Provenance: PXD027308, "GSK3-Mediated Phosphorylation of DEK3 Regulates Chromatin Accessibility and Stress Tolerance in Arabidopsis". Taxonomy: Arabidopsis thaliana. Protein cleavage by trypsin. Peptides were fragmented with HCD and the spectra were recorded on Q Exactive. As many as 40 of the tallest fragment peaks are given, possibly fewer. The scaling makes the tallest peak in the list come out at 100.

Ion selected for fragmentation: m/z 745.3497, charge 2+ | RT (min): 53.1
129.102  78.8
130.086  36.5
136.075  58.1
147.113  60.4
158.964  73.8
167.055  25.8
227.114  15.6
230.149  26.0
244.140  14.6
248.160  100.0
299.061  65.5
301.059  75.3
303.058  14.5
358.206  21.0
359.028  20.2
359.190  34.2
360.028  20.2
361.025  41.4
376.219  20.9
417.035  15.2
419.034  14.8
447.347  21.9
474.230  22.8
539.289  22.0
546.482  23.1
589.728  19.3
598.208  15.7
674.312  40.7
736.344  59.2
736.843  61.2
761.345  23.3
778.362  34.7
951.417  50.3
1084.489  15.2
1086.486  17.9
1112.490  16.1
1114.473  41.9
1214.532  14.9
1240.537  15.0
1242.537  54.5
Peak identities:
| m/z | ion |
|---|---|
| 129.102 | y1-H2O |
| 130.086 | y1-NH3 |
| 136.075 | immonium Y |
| 147.113 | y1 |
| 227.114 | b2-NH3 |
| 230.149 | y2-H2O |
| 244.140 | b2 |
| 248.160 | y2 |
| 358.206 | y3-H2O |
| 359.190 | y3-NH3 |
| 376.219 | y3 |
| 474.230 | b4 |
| 674.312 | b6 |
| 736.344 | p-H2O 2+ |
| 736.843 | p-NH3 2+ |
| 761.345 | b7 |
| 951.417 | b8 |
| 1086.486 | a9 |
| 1114.473 | b9 |
| 1242.537 | b10 |
What it could be:
1. SRTEAESW[Trp->Kynurenin]YQTK - very likely, 90%
Modifications: oxidation to kynurenine on W8; Explained intensity: 60%; Bond coverage: 8 of 11; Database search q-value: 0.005; Source protein: Keratin, type II cytoskeletal 5 (KRT5, P13647); Location: 353-364; Precursor neutral mass: 1488.685 Da; Order not fixed by the main ion series: S1-R2, T3-E4, A5-E6